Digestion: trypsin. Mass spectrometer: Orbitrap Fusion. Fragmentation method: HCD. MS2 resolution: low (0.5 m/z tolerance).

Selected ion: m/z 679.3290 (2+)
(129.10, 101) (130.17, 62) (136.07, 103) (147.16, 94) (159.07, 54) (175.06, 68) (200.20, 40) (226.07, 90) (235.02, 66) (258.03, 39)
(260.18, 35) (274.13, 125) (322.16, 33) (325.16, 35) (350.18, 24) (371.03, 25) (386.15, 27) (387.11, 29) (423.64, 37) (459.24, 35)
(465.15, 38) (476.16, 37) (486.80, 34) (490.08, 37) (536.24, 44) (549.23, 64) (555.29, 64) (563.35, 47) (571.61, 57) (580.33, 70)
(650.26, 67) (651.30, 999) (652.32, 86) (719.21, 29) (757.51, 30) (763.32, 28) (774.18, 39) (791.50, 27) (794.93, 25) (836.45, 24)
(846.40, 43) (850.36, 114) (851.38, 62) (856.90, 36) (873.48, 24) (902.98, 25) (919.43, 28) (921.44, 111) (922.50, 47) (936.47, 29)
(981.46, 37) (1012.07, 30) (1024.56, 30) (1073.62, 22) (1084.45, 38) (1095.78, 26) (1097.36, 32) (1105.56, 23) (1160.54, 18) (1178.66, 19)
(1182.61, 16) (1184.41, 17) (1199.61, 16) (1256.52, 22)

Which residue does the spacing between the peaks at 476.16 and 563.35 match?
The residue mass of serine (S) is 87.03, which matches the gap of 87.19.

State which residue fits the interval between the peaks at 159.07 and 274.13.
The observed gap, 115.06, agrees with the residue mass of aspartate (D), 115.03.

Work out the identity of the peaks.
y1 +K (147.16), y2 +I (260.18), y4 +TD (476.16), y5 +S (563.35), y6 +S (650.26), y7 +L (763.32), y8 +S (850.36), y9 +A (921.44), y10 +Y (1084.45), y11 +D (1199.61), y12 +G (1256.52), b2 +TG (159.07), b3 +D (274.13), y1-H2O (129.10), y4-NH3 (459.24), y11-NH3 (1182.61), b5-H2O (490.08), Imm-Y (136.07), y8 isotope (851.38), y9 isotope (922.50)

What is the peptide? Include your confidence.
TGDYASLSSTDIK (prob. 0.99)

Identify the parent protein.
RNA-binding protein NOB1 (nob1.S, Q6VEU0), residues 82 to 94 (not unique: other genes encoding it, 1).

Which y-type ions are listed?
y1, y2, y4, y5, y6, y7, y8, y9, y10, y11 and y12.

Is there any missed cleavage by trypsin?
None.